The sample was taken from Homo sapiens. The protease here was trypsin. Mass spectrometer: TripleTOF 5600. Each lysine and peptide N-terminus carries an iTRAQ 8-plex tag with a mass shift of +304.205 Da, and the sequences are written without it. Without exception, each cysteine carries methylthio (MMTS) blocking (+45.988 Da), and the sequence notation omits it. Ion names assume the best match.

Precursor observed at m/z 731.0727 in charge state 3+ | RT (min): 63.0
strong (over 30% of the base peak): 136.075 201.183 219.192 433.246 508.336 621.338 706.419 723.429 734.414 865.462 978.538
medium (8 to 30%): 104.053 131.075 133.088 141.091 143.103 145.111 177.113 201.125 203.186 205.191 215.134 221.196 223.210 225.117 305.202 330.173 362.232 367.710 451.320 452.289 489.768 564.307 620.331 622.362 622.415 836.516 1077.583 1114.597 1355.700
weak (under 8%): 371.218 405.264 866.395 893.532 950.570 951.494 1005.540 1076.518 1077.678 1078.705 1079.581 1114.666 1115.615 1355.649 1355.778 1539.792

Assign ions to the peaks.
451.320 y1 +K | 508.336 y2 +G | 723.429 y4 +TN | 836.516 y5 +I | 1114.597 y7 +YD | 362.232 b1 +G | 564.307 b3 +AM | 621.338 b4 +G | 734.414 b5 +I | 865.462 b6 +M | 978.538 b7 +L | 1355.700 b10 +VYD | 706.419 a5 | 104.053 M immonium | 136.075 Y immonium

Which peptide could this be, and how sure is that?
GAMGIMLVYDITNGK (99%)

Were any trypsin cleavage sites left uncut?
No, none.

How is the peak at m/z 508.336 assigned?
m/z 508.336 = y2; the last 2 residues (GK), charge 1+.

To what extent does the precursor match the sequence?
Expected m/z 731.0740; deviation -1.8 ppm.

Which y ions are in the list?
y1, y2, y4, y5 and y7.